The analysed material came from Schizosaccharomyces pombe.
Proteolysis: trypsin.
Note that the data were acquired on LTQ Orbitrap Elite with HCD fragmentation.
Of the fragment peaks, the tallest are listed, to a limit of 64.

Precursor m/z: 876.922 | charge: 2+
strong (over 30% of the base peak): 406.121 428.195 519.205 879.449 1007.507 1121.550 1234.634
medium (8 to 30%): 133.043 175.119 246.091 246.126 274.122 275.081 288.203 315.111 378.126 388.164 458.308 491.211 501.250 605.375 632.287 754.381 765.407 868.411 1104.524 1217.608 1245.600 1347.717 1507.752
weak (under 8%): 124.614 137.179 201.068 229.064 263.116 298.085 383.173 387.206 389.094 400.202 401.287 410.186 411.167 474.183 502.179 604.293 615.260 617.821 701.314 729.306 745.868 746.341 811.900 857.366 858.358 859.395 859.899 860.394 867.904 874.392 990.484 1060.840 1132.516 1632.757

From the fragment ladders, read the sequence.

With a charge of 2+, the precursor at m/z 876.922 amounts to 1751.829 Da as a neutral molecule.

Starting from water plus a proton (19.018), the y series reads from the C-terminus:
y1 175.119: +156.101 = R
y2 288.203: +113.084 = L/I
y3 401.287: +113.084 = L/I
y4 458.308: +57.021 = G
y5 605.375: +147.067 = F
y6 765.407: +160.032 = C(+57.02)
y7 879.449: +114.042 = N
y8 1007.507: +128.058 = Q
y9 1121.550: +114.043 = N
y10 1234.634: +113.084 = L/I
y11 1347.717: +113.083 = L/I
y12 1507.752: +160.035 = C(+57.02)
MH+ - last y ion: 245.08 = maybe M + N; order not shown

b series, reading in from the N-terminus, initial value a proton (1.007):
b2 246.091: +245.084 = maybe M + N; order not shown
b3 406.121: +160.030 = C(+57.02)
b4 519.205: +113.084 = L/I
b5 632.287: +113.082 = L/I
b7 874.392: +242.105 = maybe N + Q; order not shown

From these steps alone: [gap 245.084]C[Carbamidomethyl]LLNQNC[Carbamidomethyl]FGLLR. I and L are not distinguished.

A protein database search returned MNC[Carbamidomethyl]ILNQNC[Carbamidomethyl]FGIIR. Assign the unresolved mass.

The gap of 245.084 is MN, calculated 245.083.
Peptide mass: 1751.827 Da (calculated).

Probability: 99%
Ions assigned:
133.043: imm C(cam)
175.119: y1+
229.064: b2-NH3+
246.091: b2+
246.126: internal-C[Carbamidomethyl]I-CO
274.122: internal-C[Carbamidomethyl]I
275.081: internal-NC[Carbamidomethyl]
288.203: y2+
378.126: a3+
387.206: internal-C[Carbamidomethyl]IL
388.164: internal-NC[Carbamidomethyl]I
389.094: b3-NH3+
401.287: y3+
406.121: b3+
458.308: y4+
491.211: a4+
501.250: internal-NC[Carbamidomethyl]IL
502.179: b4-NH3+
519.205: b4+
604.293: a5+
605.375: y5+
615.260: b5-NH3+
617.821: y10++
632.287: b5+
729.306: b6-NH3+
745.868: y12-NH3++
754.381: y12++
765.407: y6+
857.366: b7-NH3+
868.411: precursor-NH3++
874.392: b7+
879.449: y7+
990.484: y8-NH3+
1007.507: y8+
1104.524: y9-NH3+
1121.550: y9+
1217.608: y10-NH3+
1234.634: y10+
1347.717: y11+
1507.752: y12+